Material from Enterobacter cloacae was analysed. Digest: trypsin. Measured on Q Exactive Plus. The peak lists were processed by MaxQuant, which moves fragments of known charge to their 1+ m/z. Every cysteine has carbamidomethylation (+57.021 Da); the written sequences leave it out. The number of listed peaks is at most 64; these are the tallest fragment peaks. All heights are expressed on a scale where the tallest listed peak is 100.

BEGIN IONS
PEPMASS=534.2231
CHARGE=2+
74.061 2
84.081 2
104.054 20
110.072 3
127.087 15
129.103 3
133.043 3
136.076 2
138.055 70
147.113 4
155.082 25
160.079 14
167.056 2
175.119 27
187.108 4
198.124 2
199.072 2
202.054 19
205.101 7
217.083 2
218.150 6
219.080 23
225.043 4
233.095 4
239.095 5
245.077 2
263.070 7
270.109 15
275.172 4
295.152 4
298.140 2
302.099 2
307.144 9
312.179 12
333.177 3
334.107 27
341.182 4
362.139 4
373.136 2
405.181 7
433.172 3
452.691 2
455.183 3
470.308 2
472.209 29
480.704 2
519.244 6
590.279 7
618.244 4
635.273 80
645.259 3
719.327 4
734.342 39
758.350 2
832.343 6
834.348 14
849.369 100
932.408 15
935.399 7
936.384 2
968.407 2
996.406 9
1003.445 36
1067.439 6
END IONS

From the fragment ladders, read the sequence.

A precursor at m/z 534.2231 with charge 2+ means a neutral mass of 1066.432 Da.

y ions, from the C-terminus, starting at water plus a proton (19.018):
y1 175.119: +156.101 = R
y2 312.179: +137.060 = H
y3 472.209: +160.030 = C(+57.02)
y4 635.273: +163.064 = Y
y5 734.342: +99.069 = V
y6 849.369: +115.027 = D
y7 996.406: +147.037 = M(+15.99)
Last y -> MH+ (whole peptide): 71.03 = A

From the N-terminus, the b series, with one proton (1.007) as its origin:
b2 219.080: +218.073 = a gap consistent with A + M(+15.99), or M + S
b3 334.107: +115.027 = D
b4 433.172: +99.065 = V

The match is AM(ox)DVYCHR (calculated mass 1066.432 Da).

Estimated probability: 0.99
Matched peaks: {"y6": 849.369, "y4": 635.273, "y5": 734.342, "y3": 472.209, "y1": 175.119, "b3": 334.107, "b2-CH4SO": 155.082, "b2": 219.080, "Imm-M": 104.054, "b3-CH4SO": 270.109, "y7-CH4SO": 932.408, "y2": 312.179, "y7": 996.406, "a4": 405.181, "int. M(ox)D": 263.070, "y6-NH3": 832.343, "precursor": 1067.439, "int. M(ox)DV": 362.139, "y4-NH3": 618.244, "y2-NH3": 295.152, "b4": 433.172, "y3-NH3": 455.183, "Imm-H": 110.072, "Imm-C(cam)": 133.043, "Imm-Y": 136.076}